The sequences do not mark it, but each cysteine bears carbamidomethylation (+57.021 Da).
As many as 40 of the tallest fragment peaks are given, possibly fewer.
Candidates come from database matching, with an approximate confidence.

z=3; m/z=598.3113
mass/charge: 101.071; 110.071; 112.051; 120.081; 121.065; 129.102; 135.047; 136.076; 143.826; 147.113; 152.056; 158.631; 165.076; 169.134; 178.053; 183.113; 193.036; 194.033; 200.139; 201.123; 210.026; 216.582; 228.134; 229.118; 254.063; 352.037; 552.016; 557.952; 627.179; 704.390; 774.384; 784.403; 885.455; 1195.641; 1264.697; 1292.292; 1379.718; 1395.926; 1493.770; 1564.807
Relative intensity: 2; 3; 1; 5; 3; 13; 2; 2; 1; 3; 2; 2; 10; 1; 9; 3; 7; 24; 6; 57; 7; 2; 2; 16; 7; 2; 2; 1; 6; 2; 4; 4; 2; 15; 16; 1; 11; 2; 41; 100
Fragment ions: 147.113 [y1], 704.390 [y7], 1264.697 [y12], 1379.718 [y13], 1493.770 [y14], 1564.807 [y15], 229.118 [b2], 129.102 [y1-H2O], 200.139 [y2-H2O], 201.123 [a2], 228.134 [int. QV], 101.071 [Imm-Q], 136.076 [Imm-Y]
ID: DLANDGYRAIQVTTGAK (fairly high, 90%)
Mods: none; Chemical formula: C76H125N23O27; Precursor error: +0.3 ppm; Backbone bonds with an ion: 6 of 16; Species: Escherichia coli; Precursor neutral mass: 1791.912 Da

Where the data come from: The sample analysed here came from Escherichia coli. The sample: strain: chi1488 (minicell-producing); material: minicells (cell poles); extract: anti-GFP pull-down of MS2-GFP-bound RNA, on-bead tryptic digest. The peptides come from proteins digested with trypsin. MS/MS acquired on Q Exactive Plus. These are deconvoluted peaks, so an ion of higher charge, the precursor included, can appear at its 1+ m/z.